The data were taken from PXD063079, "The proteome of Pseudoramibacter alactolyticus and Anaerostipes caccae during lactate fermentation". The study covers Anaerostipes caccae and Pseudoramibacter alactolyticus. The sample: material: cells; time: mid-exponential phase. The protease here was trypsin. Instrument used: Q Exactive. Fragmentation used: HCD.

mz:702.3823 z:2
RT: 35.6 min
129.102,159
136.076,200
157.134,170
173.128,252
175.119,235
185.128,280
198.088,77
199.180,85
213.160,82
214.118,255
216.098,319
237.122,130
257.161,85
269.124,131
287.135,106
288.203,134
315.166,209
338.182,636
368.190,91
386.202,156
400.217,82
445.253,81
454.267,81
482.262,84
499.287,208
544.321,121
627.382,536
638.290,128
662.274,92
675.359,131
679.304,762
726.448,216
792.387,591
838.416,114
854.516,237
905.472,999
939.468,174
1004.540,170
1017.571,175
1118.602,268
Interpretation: LATNVILPEDYR, 0.99
Mods: none
Molecular formula: C63H102N16O20
Monoisotopic mass: 1402.7456 Da
Share of listed intensity explained: 65%
Protein: Transketolase, pyridine binding domain protein (HMP0721_1322, E6MH37)
Location: 165-176
Protein's organism: Pseudoramibacter alactolyticus
Measured neutral mass: 1402.750 Da
Fragment assignments: 136.076 -> immonium Y, 157.134 -> a2, 175.119 -> y1, 185.128 -> b2, 198.088 -> int TN-H2O, 213.160 -> int VI, 214.118 -> int NV, 216.098 -> int TN, 269.124 -> int ATN-H2O, 287.135 -> int ATN, 315.166 -> int TNV, 338.182 -> y2, 386.202 -> int ATNV, 400.217 -> b4, 482.262 -> b5-NH3, 499.287 -> b5, 662.274 -> y5-NH3, 679.304 -> y5, 792.387 -> y6, 905.472 -> y7, 1004.540 -> y8
Further peaks fit a co-eluting peptide: SIGHQDPGATSITYMVQAAR, charge 3, m/z 701.68; its peaks: 445.253 -> y4, 544.321 -> y5, 638.290 -> b6, 675.359 -> y6, 939.468 -> y8